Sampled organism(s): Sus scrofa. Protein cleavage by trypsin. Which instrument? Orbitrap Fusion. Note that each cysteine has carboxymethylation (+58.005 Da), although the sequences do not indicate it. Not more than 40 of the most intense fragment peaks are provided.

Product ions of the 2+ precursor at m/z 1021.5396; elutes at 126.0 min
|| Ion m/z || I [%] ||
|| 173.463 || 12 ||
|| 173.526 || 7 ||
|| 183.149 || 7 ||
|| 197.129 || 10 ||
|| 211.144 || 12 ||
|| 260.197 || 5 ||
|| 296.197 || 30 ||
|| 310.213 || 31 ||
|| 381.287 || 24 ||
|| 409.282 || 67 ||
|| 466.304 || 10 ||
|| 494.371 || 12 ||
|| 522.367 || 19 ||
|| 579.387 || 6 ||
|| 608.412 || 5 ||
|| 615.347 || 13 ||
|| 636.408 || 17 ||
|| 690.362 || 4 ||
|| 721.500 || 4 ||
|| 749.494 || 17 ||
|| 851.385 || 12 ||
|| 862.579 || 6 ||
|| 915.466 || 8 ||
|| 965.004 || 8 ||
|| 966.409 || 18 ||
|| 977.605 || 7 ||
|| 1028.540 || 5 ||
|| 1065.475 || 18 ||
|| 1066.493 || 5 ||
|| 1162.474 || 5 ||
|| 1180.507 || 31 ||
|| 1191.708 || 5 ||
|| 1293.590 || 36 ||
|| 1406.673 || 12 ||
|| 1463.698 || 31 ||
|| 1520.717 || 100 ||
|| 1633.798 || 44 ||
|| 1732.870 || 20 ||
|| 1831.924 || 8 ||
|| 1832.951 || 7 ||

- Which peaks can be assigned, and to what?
  a2 at 183.149 | internal PV at 197.129 | b2 at 211.144 | y2 at 260.197 | internal PVV at 296.197 | b3 at 310.213 | a4 at 381.287 | b4 at 409.282 | internal PVVIG at 466.304 | a5 at 494.371 | b5 at 522.367 | b6 at 579.387 | a7 at 608.412 | b7 at 636.408 | y6 at 690.362 | a8 at 721.500 | b8 at 749.494 | y7 at 851.385 | b9 at 862.579 | y18^2+ at 965.004 | y8 at 966.409 | b10 at 977.605 | y9 at 1065.475 | y10 at 1180.507 | b12 at 1191.708 | y11 at 1293.590 | y12 at 1406.673 | y13 at 1463.698 | y14 at 1520.717 | y15 at 1633.798 | y16 at 1732.870 | y17 at 1831.924

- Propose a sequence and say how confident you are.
  LPVVIGGLLDVDCSEDVIK (0.99)

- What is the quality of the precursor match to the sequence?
  The deviation from the calculated m/z of 1021.5399 is -0.3 ppm.

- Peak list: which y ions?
  y2, y6, y7, y8, y9, y10, y11, y12, y13, y14, y15, y16, y17 and y18.

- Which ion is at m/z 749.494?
  m/z 749.494 represents b8, namely the first 8 residues (LPVVIGGL), charge 1+.

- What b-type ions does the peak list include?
  b2, b3, b4, b5, b6, b7, b8, b9, b10 and b12.